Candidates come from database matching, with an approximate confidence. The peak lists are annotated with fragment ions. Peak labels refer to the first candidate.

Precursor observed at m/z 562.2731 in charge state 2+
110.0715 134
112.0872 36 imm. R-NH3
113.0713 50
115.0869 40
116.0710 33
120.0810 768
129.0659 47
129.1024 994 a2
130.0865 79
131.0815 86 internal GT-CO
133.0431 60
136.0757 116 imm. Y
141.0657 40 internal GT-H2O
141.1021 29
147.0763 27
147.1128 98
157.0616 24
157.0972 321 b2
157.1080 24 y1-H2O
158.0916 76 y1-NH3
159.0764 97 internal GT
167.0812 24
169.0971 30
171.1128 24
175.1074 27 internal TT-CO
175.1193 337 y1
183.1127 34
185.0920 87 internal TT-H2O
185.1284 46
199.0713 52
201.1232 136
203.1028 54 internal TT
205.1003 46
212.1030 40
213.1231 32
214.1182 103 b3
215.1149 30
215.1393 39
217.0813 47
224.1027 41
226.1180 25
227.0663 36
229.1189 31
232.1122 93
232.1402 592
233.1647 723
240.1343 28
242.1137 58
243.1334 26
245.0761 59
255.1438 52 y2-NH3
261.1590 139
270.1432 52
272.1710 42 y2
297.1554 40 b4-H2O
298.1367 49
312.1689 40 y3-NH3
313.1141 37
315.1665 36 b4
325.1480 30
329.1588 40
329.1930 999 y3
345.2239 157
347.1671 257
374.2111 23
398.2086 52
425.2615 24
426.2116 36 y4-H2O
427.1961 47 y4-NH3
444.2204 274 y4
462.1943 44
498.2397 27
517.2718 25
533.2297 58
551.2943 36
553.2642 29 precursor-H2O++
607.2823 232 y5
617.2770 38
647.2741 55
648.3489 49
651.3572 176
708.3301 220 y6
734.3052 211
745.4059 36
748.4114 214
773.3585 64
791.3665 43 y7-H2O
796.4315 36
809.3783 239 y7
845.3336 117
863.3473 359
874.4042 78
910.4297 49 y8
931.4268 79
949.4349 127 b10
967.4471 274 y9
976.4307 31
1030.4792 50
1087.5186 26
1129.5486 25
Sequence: GVGTTTYN[Deamidated]GPR
Probability correct: 99%
Formula: C47H74N14O18
Mass error: +1.0 ppm
Bond coverage: 9 of 10

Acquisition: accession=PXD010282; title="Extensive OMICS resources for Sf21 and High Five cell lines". Species listed for the study: Spodoptera frugiperda and Trichoplusia ni. Peptides were produced with trypsin as the protease. Fragments with a clear isotope pattern were recalculated as singly charged ions.